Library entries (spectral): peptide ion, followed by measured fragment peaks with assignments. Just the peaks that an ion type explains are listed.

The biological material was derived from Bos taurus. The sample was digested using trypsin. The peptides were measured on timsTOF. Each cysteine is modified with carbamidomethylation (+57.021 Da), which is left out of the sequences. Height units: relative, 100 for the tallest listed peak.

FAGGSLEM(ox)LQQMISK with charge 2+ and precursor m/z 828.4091
219.113 <14> = b2
478.263 <18> = y4
515.253 <18> = b6-18
589.300 <7> = y5-17
606.331 <31> = y5
734.386 <10> = y6
819.902 <8> = precursor-17(2+)
847.469 <15> = y7
922.426 <7> = b9
994.504 <44> = y8
1050.489 <8> = b10
1123.542 <11> = y9
1161.511 <7> = b11-17
1236.625 <17> = y10
1508.733 <22> = y14
1655.806 <100> = precursor
Probability: 99%

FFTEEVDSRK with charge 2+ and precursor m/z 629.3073
249.122 <6> = int. FT
267.149 <22> = a2
295.142 <8> = b2
373.218 <5> = y3-17
390.244 <15> = y3
505.270 <28> = y4
507.218 <5> = b4-18
546.769 <5> = y9-18(2+)
555.769 <16> = y9(2+)
620.302 <28> = precursor-18(2+)
715.363 <5> = y6-18
733.380 <39> = y6
753.348 <9> = b6
845.407 <12> = y7-17
862.423 <56> = y7
945.450 <11> = y8-18
963.476 <23> = y8
1257.609 <100> = precursor
Probability: 99%